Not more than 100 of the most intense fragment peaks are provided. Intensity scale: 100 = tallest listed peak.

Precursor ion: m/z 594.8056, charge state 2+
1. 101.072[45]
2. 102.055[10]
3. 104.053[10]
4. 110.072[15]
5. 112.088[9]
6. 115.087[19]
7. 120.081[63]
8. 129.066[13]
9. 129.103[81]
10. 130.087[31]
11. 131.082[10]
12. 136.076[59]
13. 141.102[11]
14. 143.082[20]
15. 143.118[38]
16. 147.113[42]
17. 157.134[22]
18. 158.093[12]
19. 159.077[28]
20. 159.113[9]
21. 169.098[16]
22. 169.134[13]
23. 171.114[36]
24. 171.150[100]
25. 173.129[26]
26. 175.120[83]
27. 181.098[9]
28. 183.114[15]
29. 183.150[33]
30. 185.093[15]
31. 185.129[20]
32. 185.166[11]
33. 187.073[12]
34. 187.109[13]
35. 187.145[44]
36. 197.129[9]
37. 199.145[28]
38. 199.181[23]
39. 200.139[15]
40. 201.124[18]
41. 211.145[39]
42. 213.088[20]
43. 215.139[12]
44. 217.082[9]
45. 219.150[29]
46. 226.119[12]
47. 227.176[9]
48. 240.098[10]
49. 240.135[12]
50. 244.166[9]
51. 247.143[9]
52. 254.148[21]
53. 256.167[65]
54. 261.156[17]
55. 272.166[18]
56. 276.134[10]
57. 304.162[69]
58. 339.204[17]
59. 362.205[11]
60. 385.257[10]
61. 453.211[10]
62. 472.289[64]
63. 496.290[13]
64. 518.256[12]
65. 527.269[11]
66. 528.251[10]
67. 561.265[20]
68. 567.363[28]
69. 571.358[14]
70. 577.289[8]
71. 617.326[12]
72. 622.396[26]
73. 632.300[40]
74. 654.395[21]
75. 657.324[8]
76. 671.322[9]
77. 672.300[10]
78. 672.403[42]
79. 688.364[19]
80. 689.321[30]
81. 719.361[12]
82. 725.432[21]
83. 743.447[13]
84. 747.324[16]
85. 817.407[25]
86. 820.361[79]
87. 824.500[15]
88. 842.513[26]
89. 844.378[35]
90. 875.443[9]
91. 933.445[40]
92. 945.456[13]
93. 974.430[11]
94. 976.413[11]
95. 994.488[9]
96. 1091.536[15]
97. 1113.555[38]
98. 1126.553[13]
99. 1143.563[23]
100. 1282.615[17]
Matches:
1. AALLMQQEER (99%)
Error: -0.2 ppm | Explained intensity: 22% | Backbone bonds with an ion: 7 of 9 | Protein: Splicing factor 3B subunit 2 (SF3B2, Q13435) | Precursor neutral mass: 1187.597 Da
Peak assignments: y1 175.12; y2 304.16; y4 561.27; y5 689.32; y6 820.36; y7 933.45; b2 143.08; b3 256.17; y1-NH3 158.09; y5-NH3 672.30; a2 115.09; Q immonium 101.07; E immonium 102.06; M immonium 104.05; R-NH3 immonium 112.09

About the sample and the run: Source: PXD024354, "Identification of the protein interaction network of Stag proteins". The biological material was derived from Homo sapiens. The proteins underwent trypsin digestion. MS/MS acquired on Q Exactive. The peak lists were processed by MaxQuant, which moves fragments of known charge to their 1+ m/z.